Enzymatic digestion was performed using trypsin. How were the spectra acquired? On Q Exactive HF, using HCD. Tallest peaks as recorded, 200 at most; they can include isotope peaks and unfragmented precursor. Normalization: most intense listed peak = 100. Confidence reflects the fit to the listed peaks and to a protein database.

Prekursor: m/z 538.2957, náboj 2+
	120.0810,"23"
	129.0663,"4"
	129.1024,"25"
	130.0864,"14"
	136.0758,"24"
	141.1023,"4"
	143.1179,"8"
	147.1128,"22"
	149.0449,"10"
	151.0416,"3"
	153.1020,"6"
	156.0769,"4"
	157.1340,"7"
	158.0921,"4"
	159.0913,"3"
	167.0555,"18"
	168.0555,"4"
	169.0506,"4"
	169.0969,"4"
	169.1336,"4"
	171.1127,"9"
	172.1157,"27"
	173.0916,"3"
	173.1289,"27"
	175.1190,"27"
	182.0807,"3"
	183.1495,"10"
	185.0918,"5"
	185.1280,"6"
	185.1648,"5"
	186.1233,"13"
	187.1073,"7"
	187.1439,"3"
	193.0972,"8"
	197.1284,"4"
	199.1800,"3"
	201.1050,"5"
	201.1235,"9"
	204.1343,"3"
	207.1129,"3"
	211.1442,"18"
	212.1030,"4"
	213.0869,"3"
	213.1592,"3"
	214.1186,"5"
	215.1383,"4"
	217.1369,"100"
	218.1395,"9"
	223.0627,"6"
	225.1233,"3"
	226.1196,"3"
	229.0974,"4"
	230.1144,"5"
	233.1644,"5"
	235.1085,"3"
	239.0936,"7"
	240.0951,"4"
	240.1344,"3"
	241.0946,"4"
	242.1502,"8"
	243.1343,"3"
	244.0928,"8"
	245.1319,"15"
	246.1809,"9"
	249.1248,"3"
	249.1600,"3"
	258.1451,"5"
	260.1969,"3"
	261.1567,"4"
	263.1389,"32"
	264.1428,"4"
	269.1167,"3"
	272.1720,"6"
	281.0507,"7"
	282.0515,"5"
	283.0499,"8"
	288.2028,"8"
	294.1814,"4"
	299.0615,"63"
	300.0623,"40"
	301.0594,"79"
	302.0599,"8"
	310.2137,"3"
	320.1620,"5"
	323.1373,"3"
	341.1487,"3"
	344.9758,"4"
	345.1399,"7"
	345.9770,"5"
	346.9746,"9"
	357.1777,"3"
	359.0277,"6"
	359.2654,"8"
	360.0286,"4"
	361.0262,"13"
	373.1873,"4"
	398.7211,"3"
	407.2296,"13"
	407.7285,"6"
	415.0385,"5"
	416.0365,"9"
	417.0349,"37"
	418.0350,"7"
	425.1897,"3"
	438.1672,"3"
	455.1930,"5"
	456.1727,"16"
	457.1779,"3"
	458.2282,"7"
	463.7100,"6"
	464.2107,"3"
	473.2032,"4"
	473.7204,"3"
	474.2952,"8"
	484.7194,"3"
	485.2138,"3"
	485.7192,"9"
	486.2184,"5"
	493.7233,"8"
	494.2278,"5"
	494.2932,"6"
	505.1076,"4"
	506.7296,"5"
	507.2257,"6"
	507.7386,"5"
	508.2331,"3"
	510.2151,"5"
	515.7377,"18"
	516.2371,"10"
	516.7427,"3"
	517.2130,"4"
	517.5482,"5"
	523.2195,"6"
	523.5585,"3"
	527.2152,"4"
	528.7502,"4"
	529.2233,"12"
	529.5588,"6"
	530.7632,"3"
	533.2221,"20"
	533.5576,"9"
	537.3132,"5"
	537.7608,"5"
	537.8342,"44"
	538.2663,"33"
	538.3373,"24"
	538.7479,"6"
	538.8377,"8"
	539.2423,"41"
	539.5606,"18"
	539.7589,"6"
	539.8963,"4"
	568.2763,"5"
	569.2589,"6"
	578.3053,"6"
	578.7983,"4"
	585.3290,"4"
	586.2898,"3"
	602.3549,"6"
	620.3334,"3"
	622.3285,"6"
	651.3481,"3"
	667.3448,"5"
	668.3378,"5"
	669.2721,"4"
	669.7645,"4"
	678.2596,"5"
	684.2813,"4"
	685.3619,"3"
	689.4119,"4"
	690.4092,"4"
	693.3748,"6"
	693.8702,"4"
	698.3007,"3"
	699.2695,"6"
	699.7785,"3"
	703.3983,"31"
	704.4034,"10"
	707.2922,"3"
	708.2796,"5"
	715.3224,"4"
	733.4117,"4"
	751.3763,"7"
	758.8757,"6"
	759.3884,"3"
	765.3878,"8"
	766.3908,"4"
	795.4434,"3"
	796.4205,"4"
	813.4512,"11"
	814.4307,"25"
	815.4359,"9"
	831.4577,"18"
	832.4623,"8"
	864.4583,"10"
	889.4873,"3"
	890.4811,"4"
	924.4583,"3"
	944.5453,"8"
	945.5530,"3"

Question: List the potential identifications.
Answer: MLQTQDLVK (0.99)

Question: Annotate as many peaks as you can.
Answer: {"129.1024": "y1-H2O", "130.0864": "y1-NH3", "147.1128": "y1", "217.1369": "a2", "218.1395": "a2 isotope", "245.1319": "b2", "246.1809": "y2", "345.1399": "internal-TQD", "357.1777": "internal-QDL", "359.2654": "y3", "373.1873": "b3", "407.2296": "y7-H2O++", "407.7285": "y7-H2O++ isotope", "458.2282": "internal-TQDL", "474.2952": "y4", "585.3290": "y5-NH3", "602.3549": "y5", "703.3983": "y6", "704.4034": "y6 isotope", "813.4512": "y7-H2O", "814.4307": "y7-NH3", "815.4359": "y7-NH3 isotope", "831.4577": "y7", "832.4623": "y7 isotope", "944.5453": "y8", "945.5530": "y8 isotope"}

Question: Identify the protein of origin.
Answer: Delta(3,5)-Delta(2,4)-dienoyl-CoA isomerase, mitochondrial (ECH1, Q13011), residues 301 to 309.

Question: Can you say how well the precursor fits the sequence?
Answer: The m/z calculates to 538.2944, so the error is +2.3 ppm.